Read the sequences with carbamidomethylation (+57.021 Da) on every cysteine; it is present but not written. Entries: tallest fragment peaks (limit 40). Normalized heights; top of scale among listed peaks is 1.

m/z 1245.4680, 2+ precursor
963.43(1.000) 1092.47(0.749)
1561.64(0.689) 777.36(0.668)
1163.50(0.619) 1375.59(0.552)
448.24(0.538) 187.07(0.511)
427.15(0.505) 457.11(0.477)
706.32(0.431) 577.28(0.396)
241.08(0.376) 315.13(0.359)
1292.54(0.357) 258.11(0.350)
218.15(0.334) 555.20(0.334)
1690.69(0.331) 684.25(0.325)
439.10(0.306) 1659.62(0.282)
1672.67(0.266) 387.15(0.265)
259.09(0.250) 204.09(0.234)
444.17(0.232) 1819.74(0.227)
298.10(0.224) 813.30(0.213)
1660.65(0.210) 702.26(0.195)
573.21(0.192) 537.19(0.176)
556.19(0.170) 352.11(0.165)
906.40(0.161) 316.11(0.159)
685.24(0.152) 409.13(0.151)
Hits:
* EEGEQEEGET[Phospho]EAEGEAEETEAK (near certain)
PTMs: phosphorylation on T10
Elemental formula: C94H145N24O53P
Share of listed intensity explained: 83%
Protein: Neurofilament medium polypeptide (NEFM, F6XT64)
Observed mass: 2488.921 Da
Fragment matches: 187.07: internal-EG | 218.15: y2 | 241.08: b2-18 | 258.11: internal-EQ | 259.09: b2 | 298.10: b3-18 | 315.13: internal-GEQ | 316.11: b3 | 387.15: internal-EQE | 427.15: b4-18 | 444.17: internal-EGEQ | 448.24: y4 | 555.20: b5-18 | 573.21: b5 | 577.28: y5 | 684.25: b6-18 | 685.24: b6-17 | 702.26: b6 | 706.32: y6 | 777.36: y7 | 906.40: y8 | 963.43: y9 | 1092.47: y10 | 1163.50: y11 | 1292.54: y12 | 1375.59: y13-98 | 1561.64: y15-98 | 1659.62: y15 | 1690.69: y16-98 | 1819.74: y17-98

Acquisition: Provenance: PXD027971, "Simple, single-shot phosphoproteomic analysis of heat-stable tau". Species in the dataset: Macaca mulatta and Rattus norvegicus. Sample details: material: dorsolateral prefrontal cortex; time: 28.6 years of age; age group: aged; extract: heat-stable fraction, TiO2 phosphopeptide enrichment. Digestion: trypsin. Mass spectrometer used: Q Exactive.